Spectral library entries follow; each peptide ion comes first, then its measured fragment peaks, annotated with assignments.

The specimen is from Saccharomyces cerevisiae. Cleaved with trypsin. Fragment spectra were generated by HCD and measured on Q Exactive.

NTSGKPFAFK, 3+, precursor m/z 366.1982
84.05 6
84.08 32 immonium K-17
86.10 100
87.06 31 a1
88.04 10
110.07 7
120.08 28 immonium F
129.07 5
129.10 78 y1-18
130.09 13 y1-17
143.08 12
147.11 22 y1
157.10 5
171.08 15
173.13 49
175.12 8
186.12 18
187.14 5
188.10 15 a2
199.18 39
201.12 9
216.01 12
216.10 10 b2
225.05 7
227.18 10
245.13 4
288.20 4
293.03 4
294.18 11 y2
297.83 9
305.18 11 y5^2+
316.17 10 int PFA
316.84 6
326.70 5
331.51 13
338.11 4
340.17 13
345.19 15
354.85 4
356.23 4
360.52 5 precursor-17^3+
370.21 8
389.72 6
397.73 12 y7^2+
398.73 18
401.28 4
441.25 21 y8^2+
448.26 11
456.26 4
463.23 6 int PFAF
491.77 5 y9^2+
496.77 7
503.29 68
512.29 8 y4
513.28 5
548.29 4
599.37 4
609.34 42 y5
616.38 20
619.32 5
652.38 5
739.42 6
794.45 4 y7
796.44 10
Estimated confidence: 0.99

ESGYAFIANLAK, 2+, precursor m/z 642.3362
102.06 7 a1
120.08 11 immonium F
126.06 7
129.10 19 y1-18
130.09 5 y1-17
136.08 100 immonium Y
147.11 13 y1
171.08 10
181.06 10
183.11 10
189.09 13 a2
191.12 3 int AF-28
193.10 21 int GY-28
199.07 13 b2-18
210.09 10
217.08 10 b2
218.15 13 y2
219.11 5 int AF
221.09 7 int GY
226.16 5
228.13 4 int NL
233.16 4
244.17 20
256.09 10 b3-18
274.10 13 b3
292.13 4 int GYA
299.17 12 int IAN
308.12 9 int SGY
331.23 7 y3
332.20 4 int AFI
370.21 4 int ANLA
372.26 4
373.15 6
379.16 5 int SGYA
391.16 53
409.17 15
419.16 40 b4-18
428.25 4 y4-17
445.28 17 y4
446.24 4 int FIAN
490.19 35 b5-18
516.32 43 y5
556.33 4
559.32 6
613.33 4
613.85 4
629.40 52 y6
637.26 8 b6-18
670.89 4
684.37 4
751.92 6
776.47 83 y7
802.44 5
802.95 5
812.39 3
819.44 4
819.93 4
828.44 11
836.96 7
837.46 9
847.50 78 y8
1010.57 8 y9
1067.59 18 y10
1154.61 3 y11
Estimated confidence: 0.99

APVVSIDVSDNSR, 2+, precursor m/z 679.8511
95.05 10
101.07 11
120.08 14
129.10 13
133.09 14
136.08 13
141.10 17 a2
148.59 7
157.05 13
169.10 58 b2
169.13 13 int PV-28
170.90 7
173.13 10 int SI-28
173.14 7
178.05 12
179.58 9
197.13 22 int PV
201.12 15 int SI
261.16 7
268.17 60 b3
296.20 16 int PVV
333.20 8
339.24 26 a4
367.23 22 b4
376.19 16 y3
401.23 12
469.06 9
531.33 9
550.26 12
578.25 22 y5
643.03 22
644.33 13 y12^2+
644.83 17 y12^2+ 13C
677.32 21 y6
792.35 43 y7
905.43 32 y8
992.46 100 y9
1091.53 80 y10
1190.59 30 y11
1344.62 10
Estimated confidence: 0.99